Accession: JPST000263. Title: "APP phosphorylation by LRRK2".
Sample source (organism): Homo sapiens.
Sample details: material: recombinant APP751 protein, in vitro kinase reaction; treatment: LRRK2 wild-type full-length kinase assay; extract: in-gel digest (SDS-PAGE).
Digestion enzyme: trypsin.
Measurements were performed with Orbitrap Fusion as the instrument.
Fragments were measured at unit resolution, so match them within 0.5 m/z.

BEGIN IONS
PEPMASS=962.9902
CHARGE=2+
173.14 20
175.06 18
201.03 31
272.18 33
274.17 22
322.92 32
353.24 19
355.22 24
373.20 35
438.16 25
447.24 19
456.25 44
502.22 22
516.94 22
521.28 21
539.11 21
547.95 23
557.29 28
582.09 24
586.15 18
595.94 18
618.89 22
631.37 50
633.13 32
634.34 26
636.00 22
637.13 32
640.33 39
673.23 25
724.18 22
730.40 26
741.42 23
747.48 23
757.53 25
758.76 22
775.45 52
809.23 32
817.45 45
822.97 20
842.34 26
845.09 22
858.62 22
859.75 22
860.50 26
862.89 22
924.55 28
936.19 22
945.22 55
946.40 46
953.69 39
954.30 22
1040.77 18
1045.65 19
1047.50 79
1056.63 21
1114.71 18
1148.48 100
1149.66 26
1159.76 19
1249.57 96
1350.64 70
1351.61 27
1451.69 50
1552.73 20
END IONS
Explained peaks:
- y(1), 175.06
- y(2), 274.17
- y(4), 502.22
- y(5), 631.37
- y(6), 730.40
- y(7), 817.45
- y(9), 1047.50
- y(10), 1148.48
- y(11), 1249.57
- y(12), 1350.64
- y(13), 1451.69
- y(16) 2+, 862.89
- b(2), 201.03
- b(3), 272.18
- b(5)-H2O, 456.25
- b(6)-H2O, 557.29
- b(9)-H2O, 860.50
- a(2), 173.14
- y(3)-H2O or b(4)-H2O, 355.22
- y(3) or b(4), 373.20
- y(14) or b(15), 1552.73
- p-H2O 2+, 953.69
- y(10) M+1, 1149.66
- y(12) M+1, 1351.61
Proposed peptide: SIATTTTTTTESVEEVVR - 0.99
Modified residues: none
Elemental formula: C79H137N21O34
Theoretical neutral mass: 1923.9637 Da
Share of listed intensity explained: 48%
Source protein: Amyloid-beta precursor protein (APP, P05067)
Residues: 271-288
Precursor neutral mass: 1923.966 Da
Order not fixed by the main ion series: S1-I2, T10-E11, E15-V16